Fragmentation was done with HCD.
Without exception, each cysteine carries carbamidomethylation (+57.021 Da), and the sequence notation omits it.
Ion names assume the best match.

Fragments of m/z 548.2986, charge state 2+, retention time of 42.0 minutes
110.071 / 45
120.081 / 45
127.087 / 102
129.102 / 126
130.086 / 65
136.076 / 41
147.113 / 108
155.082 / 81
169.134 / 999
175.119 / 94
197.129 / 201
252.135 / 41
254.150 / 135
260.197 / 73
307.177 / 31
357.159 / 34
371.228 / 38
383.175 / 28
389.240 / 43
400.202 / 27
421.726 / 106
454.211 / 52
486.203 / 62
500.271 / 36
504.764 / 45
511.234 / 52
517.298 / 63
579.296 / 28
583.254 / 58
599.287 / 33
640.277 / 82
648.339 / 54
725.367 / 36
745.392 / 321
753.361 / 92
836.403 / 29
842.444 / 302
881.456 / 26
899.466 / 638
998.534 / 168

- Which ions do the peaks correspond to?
  127.087 internal GP-CO; 129.102 y1-H2O; 130.086 y1-NH3; 147.113 y1; 155.082 internal GP; 169.134 a2; 197.129 b2; 252.135 internal GPP; 254.150 b3; 260.197 y2; 357.159 internal PMQ; 371.228 y3-H2O; 383.175 internal GPPM; 389.240 y3; 421.726 y7(2+); 454.211 internal PPMQ; 486.203 internal PMQE; 500.271 y4-NH3; 517.298 y4; 579.296 b6; 583.254 internal PPMQE; 599.287 internal PMQEL; 648.339 y5; 745.392 y6; 836.403 b8; 842.444 y7; 881.456 y8-H2O; 899.466 y8; 998.534 y9

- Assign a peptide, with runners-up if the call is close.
  PVGPPMQELK
Estimated confidence: near certain

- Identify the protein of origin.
  von Willebrand factor A domain-containing protein 1 (VWA1, Q6PCB0), residues 150 to 159.

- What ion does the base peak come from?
  That peak, m/z 169.134, is a2: the first 2 residues (PV), charge 1+, minus CO.

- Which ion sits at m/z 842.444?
  m/z 842.444 represents y7, namely the last 7 residues (PPMQELK), charge 1+.